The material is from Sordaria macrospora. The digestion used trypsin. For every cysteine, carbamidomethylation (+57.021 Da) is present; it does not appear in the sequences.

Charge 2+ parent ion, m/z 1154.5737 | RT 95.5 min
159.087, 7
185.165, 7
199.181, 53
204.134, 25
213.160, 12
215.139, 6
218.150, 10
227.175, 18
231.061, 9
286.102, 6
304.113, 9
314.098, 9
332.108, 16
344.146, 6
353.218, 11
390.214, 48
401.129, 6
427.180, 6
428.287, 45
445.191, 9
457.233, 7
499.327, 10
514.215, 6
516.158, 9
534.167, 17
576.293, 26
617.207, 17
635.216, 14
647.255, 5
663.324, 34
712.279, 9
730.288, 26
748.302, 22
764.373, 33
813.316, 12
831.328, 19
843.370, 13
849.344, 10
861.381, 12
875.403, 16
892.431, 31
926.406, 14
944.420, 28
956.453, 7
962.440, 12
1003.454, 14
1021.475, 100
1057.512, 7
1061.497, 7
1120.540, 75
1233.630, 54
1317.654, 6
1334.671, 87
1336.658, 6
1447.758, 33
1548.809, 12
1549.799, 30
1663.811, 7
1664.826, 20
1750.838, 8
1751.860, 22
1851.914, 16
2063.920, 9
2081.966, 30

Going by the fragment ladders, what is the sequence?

From precursor m/z 1154.5737 and charge 2+, the neutral mass comes to 2307.133 Da.

The y series is read from the C-terminus and starts from water plus a proton (19.018):
y2 204.134: +185.116 = a gap that fits G + K (order open)
y3 390.214: +186.080 = W
y4 576.293: +186.079 = W
y5 663.324: +87.031 = S
y6 764.373: +101.049 = T
y7 892.431: +128.058 = Q
y8 1021.475: +129.044 = E
y9 1120.540: +99.065 = V
y10 1233.630: +113.090 = L/I
y11 1334.671: +101.041 = T
y12 1447.758: +113.087 = L/I
y13 1548.809: +101.051 = T
y(n) 1851.914: +303.105 = residues not identified by this step
y(n) 2081.966: +230.052 = maybe D + D
Taking the last y ion from MH+ leaves 226.17 = maybe L/I + L/I

b-ion series, N-terminus onward, starting at 1.007 (a proton):
b2 227.175: +226.168 = maybe L/I + L/I
b4 457.233: +230.058 = maybe D + D
b(n) 861.381: +404.148 = residues not identified by this step

Together the steps give [gap 226.168][gap 230.058][gap 303.105]TLTLVEQTSWW[gap 185.116], with each open stretch written as its mass. Leu and Ile weigh the same, so both are written L.

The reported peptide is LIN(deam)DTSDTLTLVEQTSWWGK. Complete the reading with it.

- LI: calculated 226.168, observed 226.168
- N(deam)D: calculated 230.054, observed 230.058
- TSD: calculated 303.107, observed 303.105
- GK: calculated 185.116, observed 185.116
Whole peptide: calculated 2307.127 Da, measured 2307.133.

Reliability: confident
Interpreted peaks: 1021.475 (y8); 1334.671 (y11); 1120.540 (y9); 1233.630 (y10); 199.181 (a2); 390.214 (y3); 663.324 (y5); 1447.758 (y12); 764.373 (y6); 892.431 (y7); 2081.966 (y18); 576.293 (y4); 204.134 (y2); 227.175 (b2); 332.108 (N(deam)DT internal); 1851.914 (y16); 875.403 (y7-NH3); 1003.454 (y8-H2O); 843.370 (b8-H2O); 213.160 (LV internal); 1548.809 (y13); 861.381 (b8); 304.113 (DTS internal); 314.098 (N(deam)DT-H2O internal); 231.061 (N(deam)D internal); 445.191 (IN(deam)DT internal); 185.165 (LV-CO internal); 457.233 (b4); 1057.512 (b10-H2O); 956.453 (b9-H2O); 1317.654 (y11-NH3); 215.139 (TL internal); 286.102 (DTS-H2O internal); 344.146 (IN(deam)D internal)